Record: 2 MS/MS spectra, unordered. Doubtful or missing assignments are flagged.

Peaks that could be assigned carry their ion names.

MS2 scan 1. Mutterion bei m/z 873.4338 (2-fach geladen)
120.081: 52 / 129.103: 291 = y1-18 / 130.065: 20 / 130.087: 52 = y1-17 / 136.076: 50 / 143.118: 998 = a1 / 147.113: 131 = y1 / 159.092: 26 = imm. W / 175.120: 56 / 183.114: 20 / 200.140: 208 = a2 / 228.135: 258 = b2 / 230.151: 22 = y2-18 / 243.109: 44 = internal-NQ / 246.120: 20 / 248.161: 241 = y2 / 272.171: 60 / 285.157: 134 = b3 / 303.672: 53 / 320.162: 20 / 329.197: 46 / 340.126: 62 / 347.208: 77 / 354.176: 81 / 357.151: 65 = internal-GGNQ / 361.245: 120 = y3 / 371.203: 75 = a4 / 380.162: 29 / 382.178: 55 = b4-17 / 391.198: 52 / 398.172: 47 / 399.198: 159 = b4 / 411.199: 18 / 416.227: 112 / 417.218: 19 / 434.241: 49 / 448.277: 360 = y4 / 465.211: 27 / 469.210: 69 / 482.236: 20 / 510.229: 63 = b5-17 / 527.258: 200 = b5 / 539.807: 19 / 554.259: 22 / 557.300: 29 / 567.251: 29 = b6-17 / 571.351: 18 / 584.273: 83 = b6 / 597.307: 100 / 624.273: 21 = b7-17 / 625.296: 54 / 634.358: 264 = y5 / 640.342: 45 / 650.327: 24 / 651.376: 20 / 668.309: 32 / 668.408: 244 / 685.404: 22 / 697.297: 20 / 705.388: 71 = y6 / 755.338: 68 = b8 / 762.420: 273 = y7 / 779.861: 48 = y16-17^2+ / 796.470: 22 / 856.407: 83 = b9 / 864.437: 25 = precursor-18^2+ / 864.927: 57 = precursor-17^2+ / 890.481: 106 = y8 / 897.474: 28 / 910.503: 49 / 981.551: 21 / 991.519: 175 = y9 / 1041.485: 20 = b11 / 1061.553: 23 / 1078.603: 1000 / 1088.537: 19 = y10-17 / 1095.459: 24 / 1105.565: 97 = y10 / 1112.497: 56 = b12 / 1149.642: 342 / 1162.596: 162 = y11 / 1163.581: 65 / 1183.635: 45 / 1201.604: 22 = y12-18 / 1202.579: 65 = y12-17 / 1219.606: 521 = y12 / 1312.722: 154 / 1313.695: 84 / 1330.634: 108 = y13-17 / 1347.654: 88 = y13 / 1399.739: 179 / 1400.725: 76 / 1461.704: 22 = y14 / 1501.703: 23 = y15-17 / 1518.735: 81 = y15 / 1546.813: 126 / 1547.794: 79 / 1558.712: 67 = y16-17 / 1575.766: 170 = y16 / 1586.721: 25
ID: [Carbamidomethyl]-IGGNQGGNTQGAWSLTK 0.55; alternatively anything else 0.45

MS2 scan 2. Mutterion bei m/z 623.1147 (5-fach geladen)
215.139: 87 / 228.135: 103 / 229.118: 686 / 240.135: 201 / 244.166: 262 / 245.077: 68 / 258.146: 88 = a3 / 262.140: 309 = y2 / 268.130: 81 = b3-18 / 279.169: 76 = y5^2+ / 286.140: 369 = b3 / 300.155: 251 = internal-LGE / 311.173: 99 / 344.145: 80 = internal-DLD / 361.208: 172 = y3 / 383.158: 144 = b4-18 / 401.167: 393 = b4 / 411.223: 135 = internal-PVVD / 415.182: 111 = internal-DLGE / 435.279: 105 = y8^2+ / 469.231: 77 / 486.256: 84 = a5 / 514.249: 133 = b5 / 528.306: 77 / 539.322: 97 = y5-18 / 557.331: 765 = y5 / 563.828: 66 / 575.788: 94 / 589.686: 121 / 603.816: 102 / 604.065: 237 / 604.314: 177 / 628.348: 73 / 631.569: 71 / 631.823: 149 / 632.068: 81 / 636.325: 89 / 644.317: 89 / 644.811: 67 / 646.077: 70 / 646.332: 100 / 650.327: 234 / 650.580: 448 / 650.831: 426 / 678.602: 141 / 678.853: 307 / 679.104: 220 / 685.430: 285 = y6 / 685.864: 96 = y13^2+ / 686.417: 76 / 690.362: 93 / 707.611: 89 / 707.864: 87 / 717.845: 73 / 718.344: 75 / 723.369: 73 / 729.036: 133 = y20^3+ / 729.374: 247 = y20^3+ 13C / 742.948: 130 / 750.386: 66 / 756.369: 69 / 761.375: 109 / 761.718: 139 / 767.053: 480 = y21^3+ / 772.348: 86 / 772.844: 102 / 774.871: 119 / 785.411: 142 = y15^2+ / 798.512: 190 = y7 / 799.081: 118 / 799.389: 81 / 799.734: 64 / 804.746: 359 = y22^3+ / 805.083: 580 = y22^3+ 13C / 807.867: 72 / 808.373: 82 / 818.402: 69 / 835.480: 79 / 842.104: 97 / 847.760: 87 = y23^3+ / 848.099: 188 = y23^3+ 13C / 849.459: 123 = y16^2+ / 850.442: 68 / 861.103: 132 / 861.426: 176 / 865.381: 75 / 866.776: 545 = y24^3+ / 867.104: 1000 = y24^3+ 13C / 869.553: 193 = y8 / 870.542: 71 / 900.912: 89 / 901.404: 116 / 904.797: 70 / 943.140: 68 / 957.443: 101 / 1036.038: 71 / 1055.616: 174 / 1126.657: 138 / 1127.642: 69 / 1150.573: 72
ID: GDLDLGELNDDEKKAQEQ[Deamidated]AGDAIKPVVDK 0.80; alternatively GDLDLGELNDDEKKAQ[Deamidated]EQAGDAIKPVVDK 0.15

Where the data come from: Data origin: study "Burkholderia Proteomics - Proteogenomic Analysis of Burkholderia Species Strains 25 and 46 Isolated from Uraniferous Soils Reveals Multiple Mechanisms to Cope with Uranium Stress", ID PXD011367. The sample was obtained from Burkholderia sp. H5.7(2011). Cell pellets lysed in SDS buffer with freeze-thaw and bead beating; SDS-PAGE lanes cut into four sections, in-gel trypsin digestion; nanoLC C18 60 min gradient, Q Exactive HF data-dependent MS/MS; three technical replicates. Recorded for this sample: strain: SRS-46; genome: SAMN08567954; material: cells; treatment: untreated (no uranium); dose: 0 µM uranium; time: 1 day; medium: 4 M medium with 0.04% yeast extract. The proteins were cleaved with trypsin.